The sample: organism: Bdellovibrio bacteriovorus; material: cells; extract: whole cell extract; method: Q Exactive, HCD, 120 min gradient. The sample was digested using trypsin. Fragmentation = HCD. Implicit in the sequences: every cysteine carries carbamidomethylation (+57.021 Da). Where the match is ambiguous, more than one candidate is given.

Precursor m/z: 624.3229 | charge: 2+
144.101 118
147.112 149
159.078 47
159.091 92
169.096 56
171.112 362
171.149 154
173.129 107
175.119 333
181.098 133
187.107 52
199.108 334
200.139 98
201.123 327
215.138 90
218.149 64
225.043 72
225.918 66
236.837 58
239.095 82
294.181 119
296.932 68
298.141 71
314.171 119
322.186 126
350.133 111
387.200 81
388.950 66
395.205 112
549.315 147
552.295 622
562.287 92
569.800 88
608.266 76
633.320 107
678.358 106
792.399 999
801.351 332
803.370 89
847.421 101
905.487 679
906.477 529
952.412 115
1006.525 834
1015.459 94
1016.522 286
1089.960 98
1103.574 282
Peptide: GSPTLNENLFR
Probability: 99%
Modifications: none | Elemental formula: C54H86N16O18 | Calculated mass: 1246.6306 Da | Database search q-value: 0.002 | Source protein: DNA-directed RNA polymerase subunit alpha (rpoA, Q6MJ36) | Protein positions: 249-259 | Organism: Bdellovibrio bacteriovorus | Order taken from the database: G1-S2, N8-L9
Fragment ions:
792.399: y6
1006.525: y8
905.487: y7
552.295: y9(2+)
171.112: int PT-CO
199.108: int PT
175.119: y1
1103.574: y9
549.315: y4
181.098: int PT-H2O
322.186: y2
678.358: y5
215.138: int TL